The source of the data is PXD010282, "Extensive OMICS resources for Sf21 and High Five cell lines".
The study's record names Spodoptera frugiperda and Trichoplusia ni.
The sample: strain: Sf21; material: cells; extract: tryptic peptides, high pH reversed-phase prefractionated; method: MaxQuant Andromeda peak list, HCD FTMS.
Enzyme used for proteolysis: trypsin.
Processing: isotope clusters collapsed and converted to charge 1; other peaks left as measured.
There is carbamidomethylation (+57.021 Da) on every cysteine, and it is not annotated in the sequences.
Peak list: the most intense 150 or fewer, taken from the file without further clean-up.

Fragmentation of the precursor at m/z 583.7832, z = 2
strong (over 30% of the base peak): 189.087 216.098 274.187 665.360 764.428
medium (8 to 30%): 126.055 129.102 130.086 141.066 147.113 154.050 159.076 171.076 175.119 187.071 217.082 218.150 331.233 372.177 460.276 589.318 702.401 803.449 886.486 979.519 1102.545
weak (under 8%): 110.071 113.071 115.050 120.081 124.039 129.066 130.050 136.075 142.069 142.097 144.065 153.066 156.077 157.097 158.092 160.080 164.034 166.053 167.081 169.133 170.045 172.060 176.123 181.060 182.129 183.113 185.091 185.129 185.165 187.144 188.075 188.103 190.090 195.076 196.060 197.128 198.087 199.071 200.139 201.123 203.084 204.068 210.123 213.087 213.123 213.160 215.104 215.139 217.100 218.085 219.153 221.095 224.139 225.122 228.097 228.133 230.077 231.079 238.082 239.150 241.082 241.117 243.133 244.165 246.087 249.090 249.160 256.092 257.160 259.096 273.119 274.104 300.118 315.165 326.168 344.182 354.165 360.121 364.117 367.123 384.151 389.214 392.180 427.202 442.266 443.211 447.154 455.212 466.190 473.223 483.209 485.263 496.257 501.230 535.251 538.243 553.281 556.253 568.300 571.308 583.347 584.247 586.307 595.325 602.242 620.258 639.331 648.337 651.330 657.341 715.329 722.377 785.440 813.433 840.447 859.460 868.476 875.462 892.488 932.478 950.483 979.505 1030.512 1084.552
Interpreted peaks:
y1: 147.113
y2: 218.150
y3: 331.233
y4: 460.276
y5: 589.318
y6: 702.401
y7: 803.449
y8: 950.483
b2: 217.082
b3: 364.117
y1-18: 129.102
y1-17: 130.086
y2-18: 200.139
y2-17: 201.123
y4-18: 442.266
y5-18: 571.308
y7-18: 785.440
y8-64: 886.486
y8-18: 932.478
b2-18: 199.071
b3-64: 300.118
b4-18: 447.154
a2: 189.087
int TLE-18: 326.168
int TLE: 344.182
int LEE-18: 354.165
int LEE: 372.177
int EELA: 443.211
int TLEE: 473.223
int LEEL: 485.263
a2 iso1: 190.090
b2 iso1: 218.085
y2 iso1: 219.153
Candidate: SEM[+15.9949]TLEELAK [0.99]
Modified residues: oxidation on M3; Elemental formula: C48H83N11O20S; Precursor mass error: -1.5 ppm; Organism: Spodoptera frugiperda; Stretches of unproven order: S1-E2